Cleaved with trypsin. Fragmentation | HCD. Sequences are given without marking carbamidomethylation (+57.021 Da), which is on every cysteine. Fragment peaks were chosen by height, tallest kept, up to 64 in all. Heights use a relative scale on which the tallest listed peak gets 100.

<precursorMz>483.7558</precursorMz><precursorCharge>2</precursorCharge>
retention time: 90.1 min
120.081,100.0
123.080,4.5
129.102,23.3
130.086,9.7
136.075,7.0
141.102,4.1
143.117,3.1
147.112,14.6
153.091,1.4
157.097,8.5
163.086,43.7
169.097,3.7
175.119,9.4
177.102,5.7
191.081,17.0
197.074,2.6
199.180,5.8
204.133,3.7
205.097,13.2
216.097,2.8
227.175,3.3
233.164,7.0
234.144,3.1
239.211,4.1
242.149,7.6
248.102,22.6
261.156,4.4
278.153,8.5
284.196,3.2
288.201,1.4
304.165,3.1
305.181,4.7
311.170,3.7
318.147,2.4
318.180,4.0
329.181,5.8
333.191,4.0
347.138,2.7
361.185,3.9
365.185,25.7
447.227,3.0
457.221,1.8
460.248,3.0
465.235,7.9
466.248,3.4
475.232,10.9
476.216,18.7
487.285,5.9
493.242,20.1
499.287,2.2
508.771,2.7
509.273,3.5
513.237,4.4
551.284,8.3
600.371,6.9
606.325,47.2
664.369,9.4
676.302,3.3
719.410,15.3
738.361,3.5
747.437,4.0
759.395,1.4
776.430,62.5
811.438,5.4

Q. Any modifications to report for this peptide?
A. Yes. Present: carbamylation on the N-terminus.

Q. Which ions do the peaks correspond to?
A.
  120.081 imm. F
  129.102 y1-H2O+
  130.086 y1-NH3+
  147.112 y1+
  163.086 a1+
  191.081 b1+
  199.180 internal LI-CO
  216.097 internal QS
  227.175 internal LI
  242.149 internal IQ
  248.102 b2+
  278.153 y2+
  284.196 internal GLI
  311.170 internal IQS-H2O
  329.181 internal IQS
  333.191 a3+
  347.138 internal QSM
  361.185 b3+
  365.185 y3+
  475.232 y4-H2O+
  476.216 y4-NH3+
  493.242 y4+
  606.325 y5+
  719.410 y6+
  776.430 y7+

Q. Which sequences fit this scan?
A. [+43.0058]-FGLIQSMK, high

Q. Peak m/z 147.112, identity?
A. m/z: 147.112 | Ion: y1+ | Description: the last residue (K), charge 1+

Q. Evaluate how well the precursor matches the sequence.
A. -3.5 ppm, based on a calculated m/z of 483.7575.

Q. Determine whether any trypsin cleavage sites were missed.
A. None present.

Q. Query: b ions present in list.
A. b1, b2 and b3.